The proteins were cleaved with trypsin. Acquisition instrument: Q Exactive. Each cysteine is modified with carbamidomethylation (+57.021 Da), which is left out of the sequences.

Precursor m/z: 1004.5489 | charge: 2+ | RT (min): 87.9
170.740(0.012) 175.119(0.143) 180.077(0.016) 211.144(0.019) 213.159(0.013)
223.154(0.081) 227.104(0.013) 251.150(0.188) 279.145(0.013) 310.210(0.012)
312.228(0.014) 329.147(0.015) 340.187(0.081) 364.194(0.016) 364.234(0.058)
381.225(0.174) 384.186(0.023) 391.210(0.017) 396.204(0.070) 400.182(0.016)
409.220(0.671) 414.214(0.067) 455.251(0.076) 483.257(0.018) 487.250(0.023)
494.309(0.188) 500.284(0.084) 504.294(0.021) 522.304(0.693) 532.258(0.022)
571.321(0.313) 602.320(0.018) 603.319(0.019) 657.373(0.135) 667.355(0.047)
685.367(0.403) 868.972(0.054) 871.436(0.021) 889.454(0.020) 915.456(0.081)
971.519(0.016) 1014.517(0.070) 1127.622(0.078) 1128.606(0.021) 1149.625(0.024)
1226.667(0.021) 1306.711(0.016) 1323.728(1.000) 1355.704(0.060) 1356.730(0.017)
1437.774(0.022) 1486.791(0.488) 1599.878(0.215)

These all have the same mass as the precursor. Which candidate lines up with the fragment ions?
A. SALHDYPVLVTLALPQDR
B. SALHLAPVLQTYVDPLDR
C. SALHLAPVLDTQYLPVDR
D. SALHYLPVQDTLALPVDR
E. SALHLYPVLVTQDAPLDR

Candidate E, SALHLYPVLVTQDAPLDR. Match counts for b and y ions: 4 for A, 7 for B, 6 for C, 9 for D and 14 for E.

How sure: secure
Annotation: 175.119 (y_1) | 211.144 (PL internal) | 213.159 (VL internal) | 223.154 (LH-CO internal) | 251.150 (LH internal) | 312.228 (VLV internal) | 364.234 (LHL internal) | 381.225 (a_4) | 391.210 (b_4-H2O) | 409.220 (b_4) | 414.214 (HLY internal) | 483.257 (y_4-NH3) | 494.309 (a_5) | 500.284 (y_4) | 504.294 (b_5-H2O) | 522.304 (b_5) | 571.321 (y_5) | 657.373 (a_6) | 667.355 (b_6-H2O) | 685.367 (b_6) | 868.972 (y_15^2) | 915.456 (y_8) | 1014.517 (y_9) | 1226.667 (y_11) | 1306.711 (y_12-NH3) | 1323.728 (y_12) | 1437.774 (b_13) | 1486.791 (y_13) | 1599.878 (y_14)